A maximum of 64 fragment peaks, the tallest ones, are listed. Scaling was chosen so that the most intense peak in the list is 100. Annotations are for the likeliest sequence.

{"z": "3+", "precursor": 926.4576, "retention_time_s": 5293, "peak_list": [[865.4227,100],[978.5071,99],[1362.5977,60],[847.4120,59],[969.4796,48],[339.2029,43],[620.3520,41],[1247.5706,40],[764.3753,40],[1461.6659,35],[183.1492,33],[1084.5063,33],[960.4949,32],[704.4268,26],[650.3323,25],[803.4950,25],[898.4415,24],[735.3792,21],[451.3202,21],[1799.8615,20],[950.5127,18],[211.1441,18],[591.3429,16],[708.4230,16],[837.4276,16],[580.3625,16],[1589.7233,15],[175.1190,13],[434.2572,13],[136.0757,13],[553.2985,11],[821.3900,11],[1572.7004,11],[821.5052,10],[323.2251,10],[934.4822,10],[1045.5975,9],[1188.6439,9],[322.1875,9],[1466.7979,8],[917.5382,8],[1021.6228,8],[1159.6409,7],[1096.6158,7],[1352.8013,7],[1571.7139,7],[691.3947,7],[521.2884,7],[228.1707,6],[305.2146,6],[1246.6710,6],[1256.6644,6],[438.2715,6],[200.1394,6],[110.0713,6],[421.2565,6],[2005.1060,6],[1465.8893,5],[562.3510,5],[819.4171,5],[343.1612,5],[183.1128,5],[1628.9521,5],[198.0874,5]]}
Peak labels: 175.1190 -> y1, 322.1875 -> y2, 421.2565 -> y3, 620.3520 -> y5, 735.3792 -> y6, 898.4415 -> y7, 969.4796 -> y8, 1084.5063 -> y9, 1247.5706 -> y10, 1362.5977 -> y11, 1461.6659 -> y12, 1589.7233 -> y13, 1799.8615 -> y15, 434.2572 -> b1, 521.2884 -> b2, 650.3323 -> b3, 764.3753 -> b4, 865.4227 -> b5, 978.5071 -> b6, 1188.6439 -> b8, 1571.7139 -> y13-H2O, 1572.7004 -> y13-NH3, 847.4120 -> b5-H2O, 960.4949 -> b6-H2O, 837.4276 -> a5, 950.5127 -> a6, 183.1492 -> int(LP-CO), 211.1441 -> int(LP), 339.2029 -> int(PIQ), 343.1612 -> int(QVD), 438.2715 -> int(PIQV), 553.2985 -> int(PIQVD), 136.0757 -> imm(Y), 305.2146 -> intact tag
Ranked matches:
#1 [+304.2071]-ESENTLPIQVDYDAYDAQVFR: near certain
Theoretical neutral mass: 2776.3516 Da; Mass error: -0.2 ppm; Organism: Rattus norvegicus; Measured neutral mass: 2776.351 Da; Order taken from the database: P7-I8, A17-Q18

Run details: The sample originates from Rattus norvegicus. Recorded for this sample: material: hippocampus; time: aged (70 weeks old at start); tmt mix: ethanol gavage and water gavage rats; fraction: 13. The proteins underwent trypsin digestion. Analysis was carried out on Q Exactive HF.